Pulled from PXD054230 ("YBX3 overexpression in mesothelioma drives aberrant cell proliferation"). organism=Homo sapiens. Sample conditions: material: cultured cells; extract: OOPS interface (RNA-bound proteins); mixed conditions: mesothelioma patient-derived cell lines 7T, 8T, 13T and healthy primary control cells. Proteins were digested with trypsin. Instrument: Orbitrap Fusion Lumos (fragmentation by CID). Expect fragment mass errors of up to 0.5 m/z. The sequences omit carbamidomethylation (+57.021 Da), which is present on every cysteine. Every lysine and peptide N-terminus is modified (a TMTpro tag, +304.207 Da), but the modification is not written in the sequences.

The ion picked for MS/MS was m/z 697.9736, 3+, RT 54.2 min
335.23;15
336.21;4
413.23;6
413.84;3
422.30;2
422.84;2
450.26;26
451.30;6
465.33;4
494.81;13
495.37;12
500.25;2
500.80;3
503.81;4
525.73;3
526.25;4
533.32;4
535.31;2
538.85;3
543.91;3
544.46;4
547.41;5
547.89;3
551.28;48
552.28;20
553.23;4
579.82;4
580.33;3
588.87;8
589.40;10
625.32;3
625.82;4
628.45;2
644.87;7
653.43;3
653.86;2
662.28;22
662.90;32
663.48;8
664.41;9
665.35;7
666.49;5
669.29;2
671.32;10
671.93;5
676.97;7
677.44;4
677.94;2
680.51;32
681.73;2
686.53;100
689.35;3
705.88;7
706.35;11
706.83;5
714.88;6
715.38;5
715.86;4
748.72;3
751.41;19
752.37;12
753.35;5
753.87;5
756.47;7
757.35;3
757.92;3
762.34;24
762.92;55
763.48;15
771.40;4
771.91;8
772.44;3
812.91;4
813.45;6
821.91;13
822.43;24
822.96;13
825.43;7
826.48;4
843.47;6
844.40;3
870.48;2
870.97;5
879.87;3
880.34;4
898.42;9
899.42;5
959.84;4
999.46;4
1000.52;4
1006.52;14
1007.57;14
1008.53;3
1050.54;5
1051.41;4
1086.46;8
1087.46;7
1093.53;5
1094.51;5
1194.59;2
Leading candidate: CYQSYSTM(ox)SITDCR, 0.99
PTMs: oxidation on M8; Chemical formula: C79[13C]7H135N21[15N]2O31S3; Calculated monoisotopic mass: 2090.9032 Da; Matched intensity: 37%; Backbone bonds with an ion: 12 of 13; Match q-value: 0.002; Protein: Ribonuclease pancreatic (RNASE1, P61823); Protein positions: 98-111
Peaks accounted for: 335.23 = y2 | 450.26 = y3 | 551.28 = y4 | 664.41 = y5 | 751.41 = y6 | 898.42 = y7 | 999.46 = y8 | 500.25 = y8(2+) | 1086.46 = y9 | 625.32 = y10(2+) | 465.33 = b1 | 628.45 = b2 | 756.47 = b3 | 843.47 = b4 | 1006.52 = b5 | 1093.53 = b6 | 1194.59 = b7 | 671.32 = b8(2+) | 821.91 = b11(2+) | 533.32 = y4-H2O | 825.43 = b4-H2O | 588.87 = b7-H2O(2+) | 662.28 = b8-H2O(2+) | 762.34 = b10-H2O(2+) | 451.30 = y3 13C | 552.28 = y4 13C | 752.37 = y6 13C | 757.35 = b3 13C | 844.40 = b4 13C | 899.42 = y7 13C | 1087.46 = y9 13C